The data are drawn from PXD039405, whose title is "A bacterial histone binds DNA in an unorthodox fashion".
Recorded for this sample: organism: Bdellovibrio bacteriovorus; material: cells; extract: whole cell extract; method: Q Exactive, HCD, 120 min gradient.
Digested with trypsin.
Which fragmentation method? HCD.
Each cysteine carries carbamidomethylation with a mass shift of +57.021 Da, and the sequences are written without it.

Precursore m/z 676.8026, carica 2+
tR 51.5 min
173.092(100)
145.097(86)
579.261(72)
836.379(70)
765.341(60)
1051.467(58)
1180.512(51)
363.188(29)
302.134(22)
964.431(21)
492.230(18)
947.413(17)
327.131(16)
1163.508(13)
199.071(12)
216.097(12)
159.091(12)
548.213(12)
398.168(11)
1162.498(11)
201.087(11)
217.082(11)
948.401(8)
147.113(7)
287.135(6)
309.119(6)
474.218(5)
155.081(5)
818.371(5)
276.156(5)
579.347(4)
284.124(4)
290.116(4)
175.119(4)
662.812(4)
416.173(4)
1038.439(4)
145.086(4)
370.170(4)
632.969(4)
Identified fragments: 173.092 b2 | 145.097 a2 | 579.261 y5 | 836.379 y7 | 765.341 y6 | 1051.467 y9 | 1180.512 y10 | 363.188 y3 | 302.134 b3 | 964.431 y8 | 492.230 y4 | 947.413 y8-NH3 | 1163.508 y10-H2O isotope | 199.071 internal ES-H2O | 216.097 internal SQ | 159.091 immonium W | 1162.498 y10-H2O | 201.087 internal AE | 217.082 internal ES | 147.113 y1 | 287.135 internal SQA | 474.218 y4-H2O | 155.081 b2-H2O | 818.371 y7-H2O | 276.156 y2 | 284.124 b3-H2O
Likeliest peptide: TAESQAWSESEK (prob. 99%)
Chemical formula: C56H85N15O24
Mass error: +1.1 ppm
Intensity explained: 89%
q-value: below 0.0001
Source protein: Aspartokinase (lysC, Q6MRF3)
Protein positions: 53-64
Organism: Bdellovibrio bacteriovorus
Observed mass: 1351.591 Da
Residues the ladder does not order: T1-A2